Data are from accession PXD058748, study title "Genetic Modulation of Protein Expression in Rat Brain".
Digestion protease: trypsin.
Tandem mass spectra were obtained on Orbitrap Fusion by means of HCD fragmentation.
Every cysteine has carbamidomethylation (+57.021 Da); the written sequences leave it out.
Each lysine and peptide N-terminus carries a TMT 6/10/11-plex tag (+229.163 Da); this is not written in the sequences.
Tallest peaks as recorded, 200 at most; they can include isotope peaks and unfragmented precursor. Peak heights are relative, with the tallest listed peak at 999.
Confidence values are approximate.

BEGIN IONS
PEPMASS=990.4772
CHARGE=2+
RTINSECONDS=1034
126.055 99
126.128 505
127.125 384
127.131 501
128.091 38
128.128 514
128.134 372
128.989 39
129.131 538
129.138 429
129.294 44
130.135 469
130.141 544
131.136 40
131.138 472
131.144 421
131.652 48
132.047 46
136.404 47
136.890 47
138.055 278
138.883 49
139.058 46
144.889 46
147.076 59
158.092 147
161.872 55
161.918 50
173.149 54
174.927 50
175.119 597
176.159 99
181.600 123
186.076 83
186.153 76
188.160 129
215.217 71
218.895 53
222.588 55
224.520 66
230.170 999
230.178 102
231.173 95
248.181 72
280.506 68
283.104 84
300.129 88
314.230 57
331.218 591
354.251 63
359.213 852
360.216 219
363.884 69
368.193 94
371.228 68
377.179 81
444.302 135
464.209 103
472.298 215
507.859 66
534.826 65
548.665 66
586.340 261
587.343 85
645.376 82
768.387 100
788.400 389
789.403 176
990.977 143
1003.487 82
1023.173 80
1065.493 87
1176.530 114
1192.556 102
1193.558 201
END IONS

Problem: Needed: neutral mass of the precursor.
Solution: The value is 1978.940 Da, the product of (m/z − 1.00728) and 2.

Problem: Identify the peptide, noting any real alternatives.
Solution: {"EINSDQSTQGNISSDR": 0.99}

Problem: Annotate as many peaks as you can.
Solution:
  126.13 reporter ion
  127.13 reporter ion
  127.13 reporter ion
  128.13 reporter ion
  128.13 reporter ion
  129.13 reporter ion
  129.14 reporter ion
  130.14 reporter ion
  130.14 reporter ion
  131.14 reporter ion
  131.14 reporter ion
  131.14 reporter ion
  158.09 y1-NH3
  175.12 y1
  230.17 whole tag
  231.17 whole tag isotope
  300.13 QGN internal
  331.22 a1
  359.21 b1
  360.22 b1 isotope
  377.18 y3
  444.30 a2
  464.21 y4
  472.30 b2
  586.34 b3
  587.34 b3 isotope
  788.40 b5
  789.40 b5 isotope
  1003.49 b7
  1192.56 y11

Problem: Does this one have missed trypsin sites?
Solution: The peptide contains none.